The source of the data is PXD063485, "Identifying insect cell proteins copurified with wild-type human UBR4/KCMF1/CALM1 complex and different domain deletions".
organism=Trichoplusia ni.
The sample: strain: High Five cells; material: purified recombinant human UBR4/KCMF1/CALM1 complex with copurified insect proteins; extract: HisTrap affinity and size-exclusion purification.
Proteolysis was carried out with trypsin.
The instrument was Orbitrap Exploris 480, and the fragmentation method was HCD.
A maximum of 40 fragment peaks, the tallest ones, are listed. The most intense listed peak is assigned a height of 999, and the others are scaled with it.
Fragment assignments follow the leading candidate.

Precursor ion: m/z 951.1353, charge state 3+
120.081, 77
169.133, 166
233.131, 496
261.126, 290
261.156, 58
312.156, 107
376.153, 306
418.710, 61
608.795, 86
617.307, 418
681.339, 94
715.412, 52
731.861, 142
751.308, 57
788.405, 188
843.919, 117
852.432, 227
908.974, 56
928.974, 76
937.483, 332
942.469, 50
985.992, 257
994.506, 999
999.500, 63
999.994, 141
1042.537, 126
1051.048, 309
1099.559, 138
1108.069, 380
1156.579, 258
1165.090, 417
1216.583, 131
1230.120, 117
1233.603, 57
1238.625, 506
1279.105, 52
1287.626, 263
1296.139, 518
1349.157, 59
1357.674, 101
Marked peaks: 418.71 (y8++), 1233.60 (y12), 617.31 (y12++), 681.34 (y13++), 731.86 (y14++), 788.41 (y15++), 852.43 (y16++), 908.97 (y17++), 937.48 (y18++), 994.51 (y19++), 1051.05 (y20++), 1108.07 (y21++), 1165.09 (y22++), 1238.63 (y23++), 1296.14 (y24++), 261.13 (b2), 376.15 (b3), 751.31 (b6), 1216.58 (y12-NH3), 608.80 (y12-NH3++), 843.92 (y16-NH3++), 928.97 (y18-NH3++), 985.99 (y19-NH3++), 1042.54 (y20-NH3++), 1099.56 (y21-NH3++), 1156.58 (y22-NH3++), 1230.12 (y23-NH3++), 1287.63 (y24-NH3++), 312.16 (b3-CH4SO), 233.13 (a2), 120.08 (imm F)
Possible peptides: {"M(ox)LDFNNINGLQLTQPATQGGYGGRRN": 0.99}
Molecular formula: C120H191N39O40S
Share of listed intensity explained: 91%
Bond coverage: 14 of 25
Source protein: Small ribosomal subunit protein eS17 (LOC113506555, A0A7E5WY31)
Position in protein: 108-133
Species: Trichoplusia ni
Residues whose order the peaks leave open: M1-L2, P15-Q18, G19-N26